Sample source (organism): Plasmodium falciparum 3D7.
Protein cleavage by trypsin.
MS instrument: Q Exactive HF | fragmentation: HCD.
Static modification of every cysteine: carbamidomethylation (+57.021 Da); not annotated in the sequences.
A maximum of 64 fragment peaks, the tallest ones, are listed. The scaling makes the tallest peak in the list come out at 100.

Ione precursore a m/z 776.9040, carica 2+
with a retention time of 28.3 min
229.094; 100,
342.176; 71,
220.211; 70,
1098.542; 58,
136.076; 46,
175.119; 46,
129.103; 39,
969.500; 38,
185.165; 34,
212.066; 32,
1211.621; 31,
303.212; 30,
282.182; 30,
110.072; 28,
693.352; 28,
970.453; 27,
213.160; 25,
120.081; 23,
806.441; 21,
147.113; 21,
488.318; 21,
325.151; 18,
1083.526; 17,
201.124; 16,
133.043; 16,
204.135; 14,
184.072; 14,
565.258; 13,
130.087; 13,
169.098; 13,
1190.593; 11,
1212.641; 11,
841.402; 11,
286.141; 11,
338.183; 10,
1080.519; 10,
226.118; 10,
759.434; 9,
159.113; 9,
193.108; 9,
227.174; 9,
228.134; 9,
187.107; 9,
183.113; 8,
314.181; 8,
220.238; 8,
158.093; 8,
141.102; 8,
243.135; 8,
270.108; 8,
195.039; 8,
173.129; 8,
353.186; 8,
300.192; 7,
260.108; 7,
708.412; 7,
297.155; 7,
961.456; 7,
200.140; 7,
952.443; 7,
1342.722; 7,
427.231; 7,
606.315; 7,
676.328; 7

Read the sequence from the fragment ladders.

The precursor m/z of 776.9040 at charge 2+ translates to a neutral mass of 1551.793 Da.

y series, reading in from the C-terminus, initial value water plus a proton (19.018):
y1 147.113: +128.095 = K
y2 303.212: +156.099 = R
y? 606.315: +303.103 = a stretch of undetermined residues
y? 693.352: +87.037 = S
y? 806.441: +113.089 = L/I
y? 969.500: +163.059 = Y
y? 1098.542: +129.042 = E
y? 1211.621: +113.079 = L/I
Remaining mass between the last y ion and MH+: 341.18 = a stretch of undetermined residues

The b series is read from the N-terminus and starts from a proton (1.007):
b2 229.094: +228.087 = a mass that would fit M + P, or N + N
b3 342.176: +113.082 = L/I

From these steps alone: [228.087]LLEYLS[303.103]RK. I and L are not distinguished.

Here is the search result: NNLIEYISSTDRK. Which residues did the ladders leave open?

228.087 = NN (calculated 228.086)
303.103 = STD (calculated 303.107)
Peptide mass: 1551.789 Da (calculated).

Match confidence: confident, 99%
Fragment matches: 129.103 (y_1-H2O); 130.087 (y_1-NH3); 136.076 (immonium Y); 147.113 (y_1); 173.129 (internal IS-CO); 183.113 (internal IS-H2O); 200.140 (internal NL-CO); 201.124 (internal IS); 212.066 (b_2-NH3); 227.174 (internal LI); 228.134 (internal NL); 229.094 (b_2); 243.135 (internal IE); 303.212 (y_2); 314.181 (a_3); 325.151 (b_3-NH3); 342.176 (b_3); 606.315 (y_5); 676.328 (y_6-NH3); 693.352 (y_6); 806.441 (y_7); 969.500 (y_8); 1080.519 (y_9-H2O); 1098.542 (y_9); 1211.621 (y_10)